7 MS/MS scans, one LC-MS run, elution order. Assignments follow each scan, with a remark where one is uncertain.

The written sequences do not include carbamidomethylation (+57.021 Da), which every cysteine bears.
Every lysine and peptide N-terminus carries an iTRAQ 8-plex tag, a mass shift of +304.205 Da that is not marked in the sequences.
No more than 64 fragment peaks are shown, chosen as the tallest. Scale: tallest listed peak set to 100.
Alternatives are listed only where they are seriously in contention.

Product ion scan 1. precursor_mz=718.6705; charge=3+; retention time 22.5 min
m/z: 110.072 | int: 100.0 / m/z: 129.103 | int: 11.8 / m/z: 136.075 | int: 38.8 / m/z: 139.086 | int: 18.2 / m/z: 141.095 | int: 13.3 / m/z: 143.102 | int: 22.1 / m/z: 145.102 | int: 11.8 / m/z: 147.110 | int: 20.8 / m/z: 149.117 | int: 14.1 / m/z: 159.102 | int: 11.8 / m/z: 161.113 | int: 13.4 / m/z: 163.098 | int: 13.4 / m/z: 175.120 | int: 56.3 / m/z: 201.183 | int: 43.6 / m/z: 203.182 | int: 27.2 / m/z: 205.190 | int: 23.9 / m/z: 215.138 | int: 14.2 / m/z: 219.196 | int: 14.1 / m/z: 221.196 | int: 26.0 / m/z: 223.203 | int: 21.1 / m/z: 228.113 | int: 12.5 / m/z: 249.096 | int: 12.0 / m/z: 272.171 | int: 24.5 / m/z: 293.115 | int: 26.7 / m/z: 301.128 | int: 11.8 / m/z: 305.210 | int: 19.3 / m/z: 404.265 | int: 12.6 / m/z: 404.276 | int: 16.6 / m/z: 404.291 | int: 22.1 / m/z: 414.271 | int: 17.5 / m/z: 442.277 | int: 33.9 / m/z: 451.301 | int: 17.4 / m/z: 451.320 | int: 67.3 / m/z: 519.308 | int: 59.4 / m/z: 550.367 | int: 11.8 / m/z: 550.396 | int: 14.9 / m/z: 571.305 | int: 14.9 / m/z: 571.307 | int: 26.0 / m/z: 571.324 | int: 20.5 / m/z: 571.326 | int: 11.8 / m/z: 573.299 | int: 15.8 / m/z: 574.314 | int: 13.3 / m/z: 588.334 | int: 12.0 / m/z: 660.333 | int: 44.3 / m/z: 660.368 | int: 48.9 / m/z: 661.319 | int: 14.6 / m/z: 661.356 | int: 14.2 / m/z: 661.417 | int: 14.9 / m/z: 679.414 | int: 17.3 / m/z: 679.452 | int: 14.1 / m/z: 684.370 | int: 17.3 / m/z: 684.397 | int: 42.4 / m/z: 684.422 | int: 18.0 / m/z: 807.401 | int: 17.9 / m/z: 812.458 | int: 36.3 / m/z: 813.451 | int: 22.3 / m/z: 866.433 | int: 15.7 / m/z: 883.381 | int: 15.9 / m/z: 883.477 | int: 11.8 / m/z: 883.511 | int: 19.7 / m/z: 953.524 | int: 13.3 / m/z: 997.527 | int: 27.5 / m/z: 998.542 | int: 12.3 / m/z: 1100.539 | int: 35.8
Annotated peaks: none made
Best candidate: no reliable match

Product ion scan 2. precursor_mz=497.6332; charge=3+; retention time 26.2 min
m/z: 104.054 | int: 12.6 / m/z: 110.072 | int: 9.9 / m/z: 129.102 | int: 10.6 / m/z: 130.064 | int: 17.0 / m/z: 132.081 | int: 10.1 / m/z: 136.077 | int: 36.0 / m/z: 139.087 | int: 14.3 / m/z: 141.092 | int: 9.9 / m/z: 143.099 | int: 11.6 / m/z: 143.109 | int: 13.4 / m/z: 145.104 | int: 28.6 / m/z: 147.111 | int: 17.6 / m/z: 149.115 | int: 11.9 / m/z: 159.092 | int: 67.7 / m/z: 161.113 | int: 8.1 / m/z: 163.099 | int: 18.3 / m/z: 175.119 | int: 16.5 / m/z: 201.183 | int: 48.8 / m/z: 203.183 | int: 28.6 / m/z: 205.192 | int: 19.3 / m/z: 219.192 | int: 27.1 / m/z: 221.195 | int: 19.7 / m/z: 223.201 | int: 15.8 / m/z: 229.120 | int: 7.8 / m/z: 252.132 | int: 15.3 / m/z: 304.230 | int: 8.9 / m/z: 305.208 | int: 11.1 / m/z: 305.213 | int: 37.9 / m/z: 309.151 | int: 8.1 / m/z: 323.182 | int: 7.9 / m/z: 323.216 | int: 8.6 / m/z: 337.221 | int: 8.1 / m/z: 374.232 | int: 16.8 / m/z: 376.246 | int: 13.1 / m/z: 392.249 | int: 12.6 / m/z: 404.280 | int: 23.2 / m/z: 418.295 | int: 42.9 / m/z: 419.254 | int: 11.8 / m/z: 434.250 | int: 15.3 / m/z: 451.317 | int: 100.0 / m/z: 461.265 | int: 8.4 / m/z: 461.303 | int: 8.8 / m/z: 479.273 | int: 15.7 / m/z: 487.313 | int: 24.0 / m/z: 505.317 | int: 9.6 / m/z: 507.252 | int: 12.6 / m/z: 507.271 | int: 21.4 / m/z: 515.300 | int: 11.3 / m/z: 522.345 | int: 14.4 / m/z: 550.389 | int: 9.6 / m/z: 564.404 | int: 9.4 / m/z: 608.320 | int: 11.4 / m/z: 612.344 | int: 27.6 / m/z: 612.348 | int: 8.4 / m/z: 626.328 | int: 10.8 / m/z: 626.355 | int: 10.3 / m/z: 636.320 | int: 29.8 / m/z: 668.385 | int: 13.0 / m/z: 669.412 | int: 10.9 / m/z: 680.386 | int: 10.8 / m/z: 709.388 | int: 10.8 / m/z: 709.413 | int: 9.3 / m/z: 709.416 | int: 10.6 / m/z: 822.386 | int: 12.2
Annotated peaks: y1 = 175.119; cleaved tag = 305.213; b1 = 418.295; y5 = 515.300; y6 = 612.348; b4 = 669.412; y7 = 709.388
Best candidate: IPPGIPPGVPSR
Estimated confidence: uncertain, 60%
Next best: SSFINSVK isolated at M+1, outside chance, 5%

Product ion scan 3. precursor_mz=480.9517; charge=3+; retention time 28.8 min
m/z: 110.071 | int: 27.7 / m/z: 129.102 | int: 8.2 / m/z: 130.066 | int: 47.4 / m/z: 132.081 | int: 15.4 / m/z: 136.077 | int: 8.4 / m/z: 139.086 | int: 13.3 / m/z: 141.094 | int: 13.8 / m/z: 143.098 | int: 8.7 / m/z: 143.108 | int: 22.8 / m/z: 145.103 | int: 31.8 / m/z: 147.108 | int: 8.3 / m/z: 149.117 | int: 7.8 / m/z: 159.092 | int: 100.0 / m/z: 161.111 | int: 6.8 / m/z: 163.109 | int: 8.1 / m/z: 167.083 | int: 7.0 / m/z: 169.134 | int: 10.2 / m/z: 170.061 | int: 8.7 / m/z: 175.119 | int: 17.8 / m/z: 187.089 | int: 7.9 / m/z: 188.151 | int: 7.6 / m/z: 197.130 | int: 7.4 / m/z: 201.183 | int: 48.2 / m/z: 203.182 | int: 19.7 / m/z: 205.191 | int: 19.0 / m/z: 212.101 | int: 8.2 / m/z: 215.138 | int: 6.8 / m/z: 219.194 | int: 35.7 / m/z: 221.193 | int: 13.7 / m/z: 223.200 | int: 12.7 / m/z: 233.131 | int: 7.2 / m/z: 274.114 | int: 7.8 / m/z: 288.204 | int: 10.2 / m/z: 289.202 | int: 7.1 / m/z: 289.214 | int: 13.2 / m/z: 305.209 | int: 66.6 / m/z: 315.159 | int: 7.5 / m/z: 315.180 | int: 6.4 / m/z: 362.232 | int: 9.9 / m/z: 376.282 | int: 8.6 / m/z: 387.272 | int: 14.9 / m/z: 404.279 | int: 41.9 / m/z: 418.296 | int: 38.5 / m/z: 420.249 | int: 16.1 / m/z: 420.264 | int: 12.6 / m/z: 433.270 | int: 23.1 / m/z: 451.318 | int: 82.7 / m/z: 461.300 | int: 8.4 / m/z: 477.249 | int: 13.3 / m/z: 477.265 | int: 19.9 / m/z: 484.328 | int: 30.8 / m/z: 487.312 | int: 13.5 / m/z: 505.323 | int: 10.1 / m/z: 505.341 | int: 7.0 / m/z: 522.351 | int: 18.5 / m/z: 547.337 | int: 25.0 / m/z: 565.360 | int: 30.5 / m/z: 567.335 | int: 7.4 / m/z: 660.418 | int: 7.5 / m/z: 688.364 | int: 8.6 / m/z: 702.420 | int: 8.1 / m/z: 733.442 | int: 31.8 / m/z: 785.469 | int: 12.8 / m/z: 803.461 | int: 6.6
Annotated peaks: b1 = 418.296; y1 = 451.318; b2-H2O = 487.312; b2 = 505.323; y3 = 565.360
Best candidate: LSLEEGGK
Estimated confidence: outside chance, 15%
Next best: VTELENK, outside chance, 10%

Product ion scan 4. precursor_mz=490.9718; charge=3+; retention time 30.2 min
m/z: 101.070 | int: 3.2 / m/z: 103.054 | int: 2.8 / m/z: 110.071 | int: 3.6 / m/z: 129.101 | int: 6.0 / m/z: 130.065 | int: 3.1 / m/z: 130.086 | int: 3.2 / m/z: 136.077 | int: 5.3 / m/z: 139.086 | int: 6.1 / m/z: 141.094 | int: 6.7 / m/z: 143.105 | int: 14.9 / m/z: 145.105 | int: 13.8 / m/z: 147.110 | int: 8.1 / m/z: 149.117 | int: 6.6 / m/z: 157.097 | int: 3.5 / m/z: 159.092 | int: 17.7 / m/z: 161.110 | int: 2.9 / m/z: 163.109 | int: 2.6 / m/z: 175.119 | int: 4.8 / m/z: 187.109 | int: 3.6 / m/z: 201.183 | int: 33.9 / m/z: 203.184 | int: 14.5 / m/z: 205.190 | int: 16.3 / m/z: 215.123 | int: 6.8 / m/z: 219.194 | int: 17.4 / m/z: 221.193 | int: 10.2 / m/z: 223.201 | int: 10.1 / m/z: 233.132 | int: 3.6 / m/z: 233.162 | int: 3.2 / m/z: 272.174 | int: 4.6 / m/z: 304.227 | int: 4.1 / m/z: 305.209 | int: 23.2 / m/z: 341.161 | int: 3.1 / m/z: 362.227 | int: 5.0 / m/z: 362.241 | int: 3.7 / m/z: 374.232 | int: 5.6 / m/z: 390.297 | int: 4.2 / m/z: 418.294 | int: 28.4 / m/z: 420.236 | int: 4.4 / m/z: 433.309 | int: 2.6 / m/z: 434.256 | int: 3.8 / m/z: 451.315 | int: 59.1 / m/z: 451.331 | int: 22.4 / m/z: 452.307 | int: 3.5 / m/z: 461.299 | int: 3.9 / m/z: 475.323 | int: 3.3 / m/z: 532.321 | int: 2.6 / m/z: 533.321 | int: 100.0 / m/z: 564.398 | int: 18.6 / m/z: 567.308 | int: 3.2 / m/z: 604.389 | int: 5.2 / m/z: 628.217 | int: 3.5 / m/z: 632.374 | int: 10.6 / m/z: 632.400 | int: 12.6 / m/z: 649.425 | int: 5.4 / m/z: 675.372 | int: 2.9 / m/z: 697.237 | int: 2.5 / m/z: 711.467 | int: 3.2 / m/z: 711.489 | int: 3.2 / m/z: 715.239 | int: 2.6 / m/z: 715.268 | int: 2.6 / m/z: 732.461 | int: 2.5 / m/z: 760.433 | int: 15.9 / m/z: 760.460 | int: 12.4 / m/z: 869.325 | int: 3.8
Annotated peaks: immonium Q = 101.070; cleaved tag = 305.209; a1 = 390.297; b1 = 418.294; y1 = 451.315; b2 = 533.321; y2 = 564.398; a3 = 604.389; y3 = 711.467
Best candidate: LDVQFIK
Estimated confidence: probable, 90%
Next best: none found
PTMs: only the fixed ones; Formula: C55[13C]14H115N15[15N]2O17; Calculated mass: 1469.9067 Da; Mass error: -8.9 ppm; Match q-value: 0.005

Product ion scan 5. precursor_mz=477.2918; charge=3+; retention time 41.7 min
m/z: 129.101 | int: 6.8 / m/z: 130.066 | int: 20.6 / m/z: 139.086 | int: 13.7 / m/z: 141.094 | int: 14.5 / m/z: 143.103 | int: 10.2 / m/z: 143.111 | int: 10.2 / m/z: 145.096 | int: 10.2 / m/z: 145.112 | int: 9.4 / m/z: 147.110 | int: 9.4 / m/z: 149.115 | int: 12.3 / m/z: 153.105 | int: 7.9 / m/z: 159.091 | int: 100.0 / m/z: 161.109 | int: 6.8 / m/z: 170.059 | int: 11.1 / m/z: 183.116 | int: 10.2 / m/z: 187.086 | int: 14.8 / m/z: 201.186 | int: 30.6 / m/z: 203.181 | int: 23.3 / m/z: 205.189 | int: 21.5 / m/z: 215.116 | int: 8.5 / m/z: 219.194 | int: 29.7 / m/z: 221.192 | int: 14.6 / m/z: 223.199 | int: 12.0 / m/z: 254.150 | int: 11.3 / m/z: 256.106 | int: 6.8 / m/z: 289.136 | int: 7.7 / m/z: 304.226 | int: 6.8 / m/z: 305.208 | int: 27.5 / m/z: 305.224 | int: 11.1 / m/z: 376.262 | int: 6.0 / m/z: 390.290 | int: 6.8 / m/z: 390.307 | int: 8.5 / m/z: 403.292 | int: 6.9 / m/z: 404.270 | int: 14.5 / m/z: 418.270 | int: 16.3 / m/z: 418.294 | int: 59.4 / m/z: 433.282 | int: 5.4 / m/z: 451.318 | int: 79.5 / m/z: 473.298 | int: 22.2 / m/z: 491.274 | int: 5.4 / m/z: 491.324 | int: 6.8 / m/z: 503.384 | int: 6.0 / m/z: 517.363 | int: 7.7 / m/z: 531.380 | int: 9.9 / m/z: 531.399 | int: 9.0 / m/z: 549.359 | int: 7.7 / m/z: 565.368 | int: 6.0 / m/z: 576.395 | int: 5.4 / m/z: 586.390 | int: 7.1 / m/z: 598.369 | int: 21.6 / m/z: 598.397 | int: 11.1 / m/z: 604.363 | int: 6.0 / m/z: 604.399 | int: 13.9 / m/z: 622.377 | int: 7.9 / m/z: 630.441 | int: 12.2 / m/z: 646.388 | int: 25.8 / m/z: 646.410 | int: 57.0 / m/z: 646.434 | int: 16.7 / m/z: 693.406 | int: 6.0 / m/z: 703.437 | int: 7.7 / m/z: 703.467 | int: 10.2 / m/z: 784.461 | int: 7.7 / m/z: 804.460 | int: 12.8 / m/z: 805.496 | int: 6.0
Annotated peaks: none made
Best candidate: no reliable match

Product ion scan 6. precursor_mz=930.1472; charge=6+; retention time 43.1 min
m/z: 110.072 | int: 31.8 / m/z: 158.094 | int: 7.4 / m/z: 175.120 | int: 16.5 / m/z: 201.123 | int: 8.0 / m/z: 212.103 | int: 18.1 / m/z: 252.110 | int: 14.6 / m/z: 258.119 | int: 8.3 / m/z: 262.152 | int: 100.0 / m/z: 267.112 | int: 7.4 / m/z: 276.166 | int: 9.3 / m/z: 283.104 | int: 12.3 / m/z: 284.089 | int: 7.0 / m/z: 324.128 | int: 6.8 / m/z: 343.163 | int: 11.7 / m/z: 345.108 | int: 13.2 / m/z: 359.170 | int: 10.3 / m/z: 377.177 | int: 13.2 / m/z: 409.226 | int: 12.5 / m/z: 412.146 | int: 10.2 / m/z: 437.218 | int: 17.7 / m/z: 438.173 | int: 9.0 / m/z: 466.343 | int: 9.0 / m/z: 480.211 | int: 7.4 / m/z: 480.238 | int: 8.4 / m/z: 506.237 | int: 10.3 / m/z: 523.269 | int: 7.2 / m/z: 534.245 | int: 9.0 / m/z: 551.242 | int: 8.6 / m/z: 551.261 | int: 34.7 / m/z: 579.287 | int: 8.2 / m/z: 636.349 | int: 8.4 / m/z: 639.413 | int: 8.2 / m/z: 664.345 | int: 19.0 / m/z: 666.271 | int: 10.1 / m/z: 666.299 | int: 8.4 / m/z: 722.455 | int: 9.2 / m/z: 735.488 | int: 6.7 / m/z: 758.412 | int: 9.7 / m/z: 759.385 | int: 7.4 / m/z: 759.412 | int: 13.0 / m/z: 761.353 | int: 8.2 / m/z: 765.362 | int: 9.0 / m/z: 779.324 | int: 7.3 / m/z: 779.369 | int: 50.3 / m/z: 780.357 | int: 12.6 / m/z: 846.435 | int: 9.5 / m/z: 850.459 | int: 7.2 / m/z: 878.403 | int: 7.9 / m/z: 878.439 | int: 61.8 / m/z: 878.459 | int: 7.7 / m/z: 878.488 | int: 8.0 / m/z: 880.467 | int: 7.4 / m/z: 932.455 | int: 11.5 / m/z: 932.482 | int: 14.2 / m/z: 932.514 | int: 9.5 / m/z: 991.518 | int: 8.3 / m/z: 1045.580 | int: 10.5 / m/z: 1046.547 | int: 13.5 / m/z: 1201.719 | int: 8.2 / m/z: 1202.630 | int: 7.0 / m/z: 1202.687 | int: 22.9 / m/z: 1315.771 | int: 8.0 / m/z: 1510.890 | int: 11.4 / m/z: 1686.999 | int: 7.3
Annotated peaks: none made
Best candidate: no peptide assigned

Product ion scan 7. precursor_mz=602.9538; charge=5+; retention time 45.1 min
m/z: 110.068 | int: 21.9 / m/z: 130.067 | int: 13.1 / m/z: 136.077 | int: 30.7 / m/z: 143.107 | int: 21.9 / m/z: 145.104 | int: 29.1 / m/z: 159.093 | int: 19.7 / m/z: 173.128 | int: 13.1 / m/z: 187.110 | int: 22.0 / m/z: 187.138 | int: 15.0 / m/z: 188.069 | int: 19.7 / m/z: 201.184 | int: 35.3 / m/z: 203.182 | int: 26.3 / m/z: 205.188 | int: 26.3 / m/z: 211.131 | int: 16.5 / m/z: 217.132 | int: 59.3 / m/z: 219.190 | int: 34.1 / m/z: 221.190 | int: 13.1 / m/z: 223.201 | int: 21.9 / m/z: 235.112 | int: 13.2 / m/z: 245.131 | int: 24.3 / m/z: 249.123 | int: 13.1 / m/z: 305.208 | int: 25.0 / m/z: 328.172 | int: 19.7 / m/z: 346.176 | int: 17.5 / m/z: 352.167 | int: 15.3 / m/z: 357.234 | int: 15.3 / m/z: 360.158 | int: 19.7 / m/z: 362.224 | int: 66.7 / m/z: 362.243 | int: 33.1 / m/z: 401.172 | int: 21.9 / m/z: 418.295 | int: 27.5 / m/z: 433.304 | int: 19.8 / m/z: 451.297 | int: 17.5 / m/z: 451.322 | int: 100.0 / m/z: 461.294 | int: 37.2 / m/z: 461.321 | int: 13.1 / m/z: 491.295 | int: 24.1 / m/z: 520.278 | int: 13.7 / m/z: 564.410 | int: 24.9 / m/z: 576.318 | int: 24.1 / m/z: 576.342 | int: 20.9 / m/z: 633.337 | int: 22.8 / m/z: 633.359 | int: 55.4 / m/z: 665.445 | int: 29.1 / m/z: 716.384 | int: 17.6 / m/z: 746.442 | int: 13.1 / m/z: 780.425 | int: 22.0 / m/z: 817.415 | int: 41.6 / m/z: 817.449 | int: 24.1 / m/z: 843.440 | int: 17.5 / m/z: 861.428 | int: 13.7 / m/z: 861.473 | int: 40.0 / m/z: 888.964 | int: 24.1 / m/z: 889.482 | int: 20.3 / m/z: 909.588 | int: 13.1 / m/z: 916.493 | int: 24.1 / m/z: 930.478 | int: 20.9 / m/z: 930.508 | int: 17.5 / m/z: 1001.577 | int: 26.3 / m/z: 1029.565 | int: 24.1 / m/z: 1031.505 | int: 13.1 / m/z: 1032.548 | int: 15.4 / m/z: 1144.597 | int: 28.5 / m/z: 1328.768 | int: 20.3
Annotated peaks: none made
Best candidate: unidentified

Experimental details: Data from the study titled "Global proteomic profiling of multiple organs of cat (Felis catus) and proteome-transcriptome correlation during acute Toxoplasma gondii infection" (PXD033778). Sample: Felis catus. Sample details: time: 7 days post-infection. Digestion was done with trypsin. Data were collected on TripleTOF 5600.